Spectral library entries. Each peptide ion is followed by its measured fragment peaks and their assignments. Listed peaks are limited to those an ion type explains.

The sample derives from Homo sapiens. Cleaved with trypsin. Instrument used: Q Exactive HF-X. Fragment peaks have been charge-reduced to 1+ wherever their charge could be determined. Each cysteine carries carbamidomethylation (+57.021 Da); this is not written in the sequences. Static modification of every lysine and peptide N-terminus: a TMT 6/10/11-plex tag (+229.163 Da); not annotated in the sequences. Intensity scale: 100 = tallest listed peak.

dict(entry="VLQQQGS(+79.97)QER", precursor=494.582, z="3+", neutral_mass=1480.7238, ms2=[(101.071,33.8,"immonium Q"),(112.087,3.7,"immonium R-NH3"),(158.093,5.3,"y1-NH3"),(175.119,27.9,"y1"),(230.171,67.2,"whole tag"),(301.245,27.1,"a1"),(304.162,8.3,"y2"),(329.240,100.0,"b1"),(414.329,8.4,"a2"),(415.195,6.0,"y3-NH3"),(432.221,6.0,"y3"),(442.324,85.3,"b2"),(501.243,9.3,"y4-H3PO4"),(542.388,6.1,"a3"),(558.265,67.9,"y5-H3PO4"),(570.383,46.6,"b3"),(681.415,4.6,"b4-NH3"),(686.321,11.1,"y6-H3PO4"),(698.442,6.5,"b4"),(814.381,3.2,"y7-H3PO4")])
Estimated probability: 0.99

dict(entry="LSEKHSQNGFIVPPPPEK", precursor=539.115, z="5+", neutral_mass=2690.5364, ms2=[(102.055,1.9,"immonium E"),(110.072,7.5,"immonium H"),(120.081,12.4,"immonium F"),(195.113,1.6,"int(PP)"),(230.171,24.5,"whole tag"),(350.217,7.8,"y4^2"),(376.277,17.6,"y1"),(398.743,3.1,"y5^2"),(505.319,5.7,"y2"),(602.373,39.6,"y3"),(699.425,17.7,"y4"),(796.480,2.4,"y5"),(893.532,5.3,"y6"),(916.590,4.2,"b4"),(1025.655,1.7,"a5"),(1053.650,12.4,"b5"),(1112.683,2.7,"a6"),(1122.673,1.8,"b6-H2O"),(1140.682,5.5,"b6"),(1240.743,2.0,"a7"),(1250.727,2.9,"b7-H2O"),(1268.737,6.5,"b7"),(1354.787,3.3,"a8"),(1382.784,13.0,"b8"),(1411.811,3.3,"a9"),(1421.785,6.9,"b9-H2O"),(1439.805,100.0,"b9"),(1558.879,88.0,"a10"),(1586.874,72.9,"b10"),(1671.964,8.0,"a11"),(1699.959,17.5,"b11")])
Estimated probability: 0.99